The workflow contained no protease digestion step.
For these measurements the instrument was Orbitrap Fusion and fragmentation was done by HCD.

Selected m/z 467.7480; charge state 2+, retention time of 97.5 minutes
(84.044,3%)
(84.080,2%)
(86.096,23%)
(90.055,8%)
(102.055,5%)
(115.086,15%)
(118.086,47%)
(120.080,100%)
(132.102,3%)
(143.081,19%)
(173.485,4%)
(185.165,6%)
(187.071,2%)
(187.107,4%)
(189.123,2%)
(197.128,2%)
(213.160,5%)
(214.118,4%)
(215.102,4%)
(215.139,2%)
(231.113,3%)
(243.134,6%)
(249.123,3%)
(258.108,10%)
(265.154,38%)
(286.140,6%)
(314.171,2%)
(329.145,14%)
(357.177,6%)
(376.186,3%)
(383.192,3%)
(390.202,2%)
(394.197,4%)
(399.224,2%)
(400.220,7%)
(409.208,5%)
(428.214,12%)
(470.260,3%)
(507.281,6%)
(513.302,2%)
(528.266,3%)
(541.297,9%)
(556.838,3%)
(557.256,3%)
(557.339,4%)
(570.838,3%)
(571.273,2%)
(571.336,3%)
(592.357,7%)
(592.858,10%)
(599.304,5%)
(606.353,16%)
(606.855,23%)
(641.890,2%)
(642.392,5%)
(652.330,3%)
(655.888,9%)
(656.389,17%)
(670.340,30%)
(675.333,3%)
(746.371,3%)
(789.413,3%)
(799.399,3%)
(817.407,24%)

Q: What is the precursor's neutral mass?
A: 933.481 Da, obtained as 2 × (m/z − 1.00728).

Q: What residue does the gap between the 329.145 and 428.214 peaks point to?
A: The gap comes to 99.069. The residue that fits is valine (V), residue mass 99.068.

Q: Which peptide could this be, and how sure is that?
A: {"AAADVLEFV": "99%"}

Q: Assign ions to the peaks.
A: 84.044: immonium E-H2O; 86.096: immonium L/I; 102.055: immonium E; 115.086: a2; 118.086: y1; 120.080: immonium F; 143.081: b2; 185.165: int(VL-CO); 187.071: int(AD); 187.107: int(DV-CO); 213.160: int(VL); 214.118: b3; 215.102: int(DV); 215.139: int(LE-CO); 243.134: int(LE); 258.108: int(AAD); 265.154: y2; 286.140: int(ADV); 329.145: b4; 357.177: int(AADV); 376.186: y3-H2O; 390.202: int(LEF); 394.197: y3; 399.224: int(ADVL); 400.220: a5; 428.214: b5; 507.281: y4; 513.302: a6; 541.297: b6; 606.353: y5; 652.330: b7-H2O; 670.340: b7; 789.413: a8; 799.399: b8-H2O; 817.407: b8